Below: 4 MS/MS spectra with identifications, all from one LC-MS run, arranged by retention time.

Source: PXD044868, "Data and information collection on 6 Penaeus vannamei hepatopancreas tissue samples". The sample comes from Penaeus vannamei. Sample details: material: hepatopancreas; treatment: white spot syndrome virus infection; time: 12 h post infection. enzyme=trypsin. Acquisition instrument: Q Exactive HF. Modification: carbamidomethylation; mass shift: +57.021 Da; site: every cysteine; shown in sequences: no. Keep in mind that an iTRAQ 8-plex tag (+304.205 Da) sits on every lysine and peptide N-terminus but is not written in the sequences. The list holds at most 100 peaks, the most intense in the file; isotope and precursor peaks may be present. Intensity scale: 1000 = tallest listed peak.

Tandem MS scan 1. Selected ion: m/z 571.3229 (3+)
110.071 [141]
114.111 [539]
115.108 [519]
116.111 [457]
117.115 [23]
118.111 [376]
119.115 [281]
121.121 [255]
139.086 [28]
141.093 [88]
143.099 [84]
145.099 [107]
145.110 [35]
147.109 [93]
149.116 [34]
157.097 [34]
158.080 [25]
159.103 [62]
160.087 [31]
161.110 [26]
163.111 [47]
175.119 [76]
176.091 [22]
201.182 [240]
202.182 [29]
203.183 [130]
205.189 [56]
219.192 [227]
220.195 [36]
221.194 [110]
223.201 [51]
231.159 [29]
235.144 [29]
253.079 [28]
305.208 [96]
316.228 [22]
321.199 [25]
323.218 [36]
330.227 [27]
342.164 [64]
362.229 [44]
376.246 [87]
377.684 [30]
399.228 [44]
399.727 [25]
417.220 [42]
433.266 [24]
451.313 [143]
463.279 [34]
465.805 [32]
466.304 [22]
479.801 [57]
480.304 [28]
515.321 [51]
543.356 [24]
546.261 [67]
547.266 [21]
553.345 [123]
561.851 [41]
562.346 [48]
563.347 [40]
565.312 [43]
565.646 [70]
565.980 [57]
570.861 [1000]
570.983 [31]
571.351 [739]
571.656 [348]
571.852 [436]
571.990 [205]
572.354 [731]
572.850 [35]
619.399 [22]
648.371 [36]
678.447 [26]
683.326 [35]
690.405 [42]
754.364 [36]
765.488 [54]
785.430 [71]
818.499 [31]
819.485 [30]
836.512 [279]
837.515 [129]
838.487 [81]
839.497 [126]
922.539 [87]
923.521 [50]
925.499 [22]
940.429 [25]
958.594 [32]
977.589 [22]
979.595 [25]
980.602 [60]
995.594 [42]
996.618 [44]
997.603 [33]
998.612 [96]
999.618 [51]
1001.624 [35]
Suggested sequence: RVVLGEAHEQNR 99%
Molecular formula: C65[13C]7H122N25[15N]O22
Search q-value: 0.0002
Annotated peaks: 114.11 tag reporter, 115.11 tag reporter, 116.11 tag reporter, 118.11 tag reporter, 119.12 tag reporter, 121.12 tag reporter, 110.07 immonium H, 175.12 y1, 565.65 precursor-NH3³⁺, 546.26 y4, 342.16 y5²⁺, 565.98 precursor-NH3³⁺ isotope, 479.80 b6²⁺, 515.32 b7²⁺, 565.31 precursor-H2O³⁺, 417.22 y3, 648.37 b9²⁺, 754.36 y6, 683.33 y5, 958.59 b6, 377.68 y6²⁺, 231.16 b1²⁺, 480.30 b6²⁺ isotope, 330.23 b3²⁺, 940.43 y8, 543.36 b2-NH3, 117.12 tag reporter, 547.27 y4 isotope

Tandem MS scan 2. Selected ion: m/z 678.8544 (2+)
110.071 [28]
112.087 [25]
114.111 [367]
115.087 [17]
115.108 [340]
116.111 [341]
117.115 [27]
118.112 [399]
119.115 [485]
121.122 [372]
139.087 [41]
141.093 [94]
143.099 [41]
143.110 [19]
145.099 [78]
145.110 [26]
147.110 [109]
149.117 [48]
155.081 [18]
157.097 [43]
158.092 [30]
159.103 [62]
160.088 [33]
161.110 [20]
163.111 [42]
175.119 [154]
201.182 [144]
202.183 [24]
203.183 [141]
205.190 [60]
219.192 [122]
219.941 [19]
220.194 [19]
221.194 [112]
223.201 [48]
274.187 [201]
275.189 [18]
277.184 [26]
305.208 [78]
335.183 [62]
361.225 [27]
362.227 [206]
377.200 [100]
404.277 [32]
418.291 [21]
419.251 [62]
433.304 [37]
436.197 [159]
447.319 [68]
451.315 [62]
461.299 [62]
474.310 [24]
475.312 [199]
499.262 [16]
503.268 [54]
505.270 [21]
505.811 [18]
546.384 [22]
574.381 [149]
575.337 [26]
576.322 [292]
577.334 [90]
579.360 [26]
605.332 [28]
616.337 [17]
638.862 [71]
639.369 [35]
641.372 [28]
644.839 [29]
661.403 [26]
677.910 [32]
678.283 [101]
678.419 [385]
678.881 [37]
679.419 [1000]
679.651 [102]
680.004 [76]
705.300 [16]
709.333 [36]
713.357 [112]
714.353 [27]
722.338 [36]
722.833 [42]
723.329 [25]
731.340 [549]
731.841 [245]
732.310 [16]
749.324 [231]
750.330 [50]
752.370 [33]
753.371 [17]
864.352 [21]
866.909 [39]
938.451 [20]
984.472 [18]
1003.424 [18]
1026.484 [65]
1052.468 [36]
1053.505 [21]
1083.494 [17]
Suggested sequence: NWPEHDVR 90%
Molecular formula: C53[13C]7H89N18[15N]O17
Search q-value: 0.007
Annotated peaks: 119.12 tag reporter, 118.11 tag reporter, 121.12 tag reporter, 114.11 tag reporter, 116.11 tag reporter, 115.11 tag reporter, 274.19 y2, 175.12 y1, 577.33 a2, 419.25 b1, 752.37 y6, 158.09 y1-NH3, 110.07 immonium H, 605.33 b2, 117.12 tag reporter, 112.09 immonium R-NH3, 938.45 y7, 275.19 y2 isotope, 753.37 y6 isotope

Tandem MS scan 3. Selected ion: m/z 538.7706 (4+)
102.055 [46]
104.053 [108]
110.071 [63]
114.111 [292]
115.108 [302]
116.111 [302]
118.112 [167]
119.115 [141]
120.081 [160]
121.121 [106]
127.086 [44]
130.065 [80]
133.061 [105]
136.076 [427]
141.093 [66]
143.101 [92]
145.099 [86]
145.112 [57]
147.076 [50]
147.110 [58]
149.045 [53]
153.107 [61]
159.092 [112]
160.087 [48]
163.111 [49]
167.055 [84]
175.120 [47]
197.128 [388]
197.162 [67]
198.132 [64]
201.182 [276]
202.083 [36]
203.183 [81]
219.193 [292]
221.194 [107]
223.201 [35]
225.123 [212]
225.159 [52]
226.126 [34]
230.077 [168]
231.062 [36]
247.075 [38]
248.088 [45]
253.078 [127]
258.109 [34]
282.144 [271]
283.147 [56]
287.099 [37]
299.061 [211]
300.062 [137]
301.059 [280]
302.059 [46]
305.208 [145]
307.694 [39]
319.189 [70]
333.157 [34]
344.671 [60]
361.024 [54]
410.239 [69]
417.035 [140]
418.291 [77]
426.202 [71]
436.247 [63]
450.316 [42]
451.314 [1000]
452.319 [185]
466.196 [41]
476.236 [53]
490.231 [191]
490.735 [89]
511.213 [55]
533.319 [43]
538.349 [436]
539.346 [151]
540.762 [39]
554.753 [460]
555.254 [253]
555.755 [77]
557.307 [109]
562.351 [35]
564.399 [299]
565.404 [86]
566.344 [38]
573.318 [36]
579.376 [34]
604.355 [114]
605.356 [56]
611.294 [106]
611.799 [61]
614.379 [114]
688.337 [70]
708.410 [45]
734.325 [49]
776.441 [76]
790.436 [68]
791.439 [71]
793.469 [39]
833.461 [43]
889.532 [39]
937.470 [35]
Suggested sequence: MHDYQELMDAYK 99%
Molecular formula: C81[13C]14H146N22[15N]2O28S2
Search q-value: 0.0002
Annotated peaks: 451.31 y1, 554.75 b6²⁺, 136.08 immonium Y, 116.11 tag reporter, 115.11 tag reporter, 114.11 tag reporter, 555.25 b6²⁺ isotope, 490.23 b5²⁺, 452.32 y1 isotope, 118.11 tag reporter, 305.21 intact tag, 119.12 tag reporter, 614.38 y2, 104.05 immonium M, 121.12 tag reporter, 611.29 b7²⁺, 490.74 b5²⁺ isotope, 555.76 b6²⁺ 2nd isotope, 426.20 b4²⁺, 688.34 b3, 110.07 immonium H, 436.25 b1, 611.80 b7²⁺ isotope, 344.67 b3²⁺, 734.33 b9²⁺, 102.06 immonium E, 307.69 y2²⁺, 573.32 b2

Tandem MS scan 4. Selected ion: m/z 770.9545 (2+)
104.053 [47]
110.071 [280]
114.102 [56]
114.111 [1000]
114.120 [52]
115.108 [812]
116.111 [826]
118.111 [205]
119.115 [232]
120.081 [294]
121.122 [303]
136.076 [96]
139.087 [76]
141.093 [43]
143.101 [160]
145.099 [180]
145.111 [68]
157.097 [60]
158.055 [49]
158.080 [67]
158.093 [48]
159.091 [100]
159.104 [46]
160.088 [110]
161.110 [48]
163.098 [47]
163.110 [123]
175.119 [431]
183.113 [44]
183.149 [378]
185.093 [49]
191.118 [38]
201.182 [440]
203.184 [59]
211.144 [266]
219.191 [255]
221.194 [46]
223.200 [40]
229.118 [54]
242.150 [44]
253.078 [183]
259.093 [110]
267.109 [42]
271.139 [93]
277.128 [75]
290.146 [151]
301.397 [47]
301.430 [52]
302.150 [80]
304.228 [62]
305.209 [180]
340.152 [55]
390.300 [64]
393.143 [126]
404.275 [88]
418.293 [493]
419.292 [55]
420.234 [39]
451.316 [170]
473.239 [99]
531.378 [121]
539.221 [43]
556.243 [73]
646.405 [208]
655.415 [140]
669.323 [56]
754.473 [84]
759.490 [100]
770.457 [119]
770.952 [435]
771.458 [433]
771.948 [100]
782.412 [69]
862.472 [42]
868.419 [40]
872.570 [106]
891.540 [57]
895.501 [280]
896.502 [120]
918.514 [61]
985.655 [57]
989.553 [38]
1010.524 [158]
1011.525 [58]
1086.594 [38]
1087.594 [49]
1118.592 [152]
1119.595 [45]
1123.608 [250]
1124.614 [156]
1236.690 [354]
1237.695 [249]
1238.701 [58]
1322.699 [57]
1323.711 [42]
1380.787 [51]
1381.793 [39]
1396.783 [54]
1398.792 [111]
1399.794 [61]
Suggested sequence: LLDLLLHEDR 99%
Molecular formula: C62[13C]7H117N18[15N]O20
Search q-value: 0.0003
Annotated peaks: 114.11 tag reporter, 116.11 tag reporter, 115.11 tag reporter, 418.29 b1, 770.95 precursor²⁺, 771.46 precursor²⁺ isotope, 175.12 y1, 121.12 tag reporter, 110.07 immonium H, 895.50 y7, 1123.61 y9, 119.12 tag reporter, 646.41 b3, 118.11 tag reporter, 305.21 intact tag, 1010.52 y8, 1124.61 y9 isotope, 290.15 y2, 531.38 b2, 896.50 y7 isotope, 872.57 b5, 759.49 b4, 556.24 y4, 782.41 y6, 390.30 a1, 1011.53 y8 isotope, 985.66 b6, 114.10 tag reporter, 669.32 y5, 419.29 b1 isotope, 114.12 tag reporter, 158.09 y1-NH3, 539.22 y4-NH3